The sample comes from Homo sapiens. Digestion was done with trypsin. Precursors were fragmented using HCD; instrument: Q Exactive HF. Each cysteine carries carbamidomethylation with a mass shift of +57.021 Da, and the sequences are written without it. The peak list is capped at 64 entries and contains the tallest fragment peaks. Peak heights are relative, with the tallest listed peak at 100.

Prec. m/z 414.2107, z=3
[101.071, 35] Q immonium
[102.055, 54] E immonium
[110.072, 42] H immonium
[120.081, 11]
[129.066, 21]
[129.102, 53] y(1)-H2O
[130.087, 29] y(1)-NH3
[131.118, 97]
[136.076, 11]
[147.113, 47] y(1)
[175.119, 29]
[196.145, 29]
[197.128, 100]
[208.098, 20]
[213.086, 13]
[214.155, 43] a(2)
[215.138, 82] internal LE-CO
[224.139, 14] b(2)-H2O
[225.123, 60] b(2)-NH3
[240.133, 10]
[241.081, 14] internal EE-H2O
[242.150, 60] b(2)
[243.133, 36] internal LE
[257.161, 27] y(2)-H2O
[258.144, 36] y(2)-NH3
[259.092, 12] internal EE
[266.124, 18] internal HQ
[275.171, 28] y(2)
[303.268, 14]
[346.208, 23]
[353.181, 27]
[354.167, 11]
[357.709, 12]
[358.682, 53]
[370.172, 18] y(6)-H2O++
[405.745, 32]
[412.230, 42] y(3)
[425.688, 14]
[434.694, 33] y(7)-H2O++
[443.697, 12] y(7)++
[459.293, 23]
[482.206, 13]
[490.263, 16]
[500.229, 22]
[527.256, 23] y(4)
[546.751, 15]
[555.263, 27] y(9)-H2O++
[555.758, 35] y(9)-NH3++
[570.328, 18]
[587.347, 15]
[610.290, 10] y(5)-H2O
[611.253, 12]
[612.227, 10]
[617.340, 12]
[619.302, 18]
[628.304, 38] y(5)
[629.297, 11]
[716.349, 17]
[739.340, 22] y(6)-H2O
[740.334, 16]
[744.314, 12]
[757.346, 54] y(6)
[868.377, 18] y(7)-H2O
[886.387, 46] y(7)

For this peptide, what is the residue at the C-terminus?
Lysine [K].

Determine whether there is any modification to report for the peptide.
No reportable modification.

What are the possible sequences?
LQLEETDHQK
Confidence in the match: 99%

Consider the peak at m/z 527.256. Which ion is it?
The ion observed at m/z 527.256 is y(4). It represents the last 4 residues (DHQK), charge 1+.

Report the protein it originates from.
Plectin (PLEC, Q15149), residues 2330 to 2339.

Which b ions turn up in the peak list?
b2.